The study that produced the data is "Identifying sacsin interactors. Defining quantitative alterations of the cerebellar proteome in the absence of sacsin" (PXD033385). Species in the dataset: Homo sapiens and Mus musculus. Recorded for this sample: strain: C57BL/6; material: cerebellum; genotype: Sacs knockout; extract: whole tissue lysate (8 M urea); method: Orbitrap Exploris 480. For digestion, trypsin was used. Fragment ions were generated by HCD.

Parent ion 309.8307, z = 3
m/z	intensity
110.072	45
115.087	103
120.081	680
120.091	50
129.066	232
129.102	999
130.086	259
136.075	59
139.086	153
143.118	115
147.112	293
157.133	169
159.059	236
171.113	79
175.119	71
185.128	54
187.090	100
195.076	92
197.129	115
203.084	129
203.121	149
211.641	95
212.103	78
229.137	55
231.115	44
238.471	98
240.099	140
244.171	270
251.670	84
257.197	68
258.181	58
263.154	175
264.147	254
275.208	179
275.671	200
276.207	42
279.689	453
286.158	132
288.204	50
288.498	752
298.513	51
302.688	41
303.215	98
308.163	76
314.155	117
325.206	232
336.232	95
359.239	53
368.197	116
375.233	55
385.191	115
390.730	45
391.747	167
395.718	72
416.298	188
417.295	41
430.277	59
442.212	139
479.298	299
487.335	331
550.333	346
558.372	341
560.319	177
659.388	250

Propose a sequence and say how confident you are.
M[Oxidation]MVAGFKK, probability 85% / MM[Oxidation]VAGFKK, probability 15%

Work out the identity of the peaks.
147.11 (y1 +K) | 275.21 (y2 +K) | 211.64 (y3++ +F) | 479.30 (y4 +G) | 550.33 (y5 +A) | 275.67 (y5++) | 325.21 (y6++ +V) | 390.73 (y7++ +M) | 129.10 (y1-H2O) | 130.09 (y1-NH3) | 257.20 (y2-H2O) | 258.18 (y2-NH3) | 314.16 (b3-CH4SO) | 385.19 (b4-CH4SO) | 442.21 (b5-CH4SO) | 288.50 (precursor-CH4SO+++) | 120.08 (immonium F)